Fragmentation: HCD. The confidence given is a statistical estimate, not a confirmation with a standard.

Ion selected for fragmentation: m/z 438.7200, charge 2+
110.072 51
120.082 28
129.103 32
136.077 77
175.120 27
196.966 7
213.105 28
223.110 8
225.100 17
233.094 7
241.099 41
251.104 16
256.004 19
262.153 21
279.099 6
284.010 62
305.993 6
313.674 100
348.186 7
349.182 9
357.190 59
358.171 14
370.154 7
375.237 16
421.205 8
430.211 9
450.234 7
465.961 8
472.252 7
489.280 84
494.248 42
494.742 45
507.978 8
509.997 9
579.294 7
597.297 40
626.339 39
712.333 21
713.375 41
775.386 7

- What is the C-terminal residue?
  R (arginine).

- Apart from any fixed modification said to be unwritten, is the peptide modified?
  No.

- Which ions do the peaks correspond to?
  110.072 H immonium, 136.077 Y immonium, 175.120 y1, 223.110 a2, 225.100 internal SH, 233.094 b2-H2O, 251.104 b2, 262.153 y2, 313.674 y5 2+, 348.186 y6-H2O 2+, 357.190 y6 2+, 370.154 b3-H2O, 375.237 y3, 430.211 p-NH3 2+, 472.252 y4-NH3, 489.280 y4, 626.339 y5, 713.375 y6

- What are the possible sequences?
  YSHNLSR
Probability: 90%

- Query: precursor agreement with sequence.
  From the calculated m/z, 438.7198, an error of +0.6 ppm follows.

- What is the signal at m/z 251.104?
  Assignment for m/z 251.104: b2, i.e. the first 2 residues (YS), charge 1+.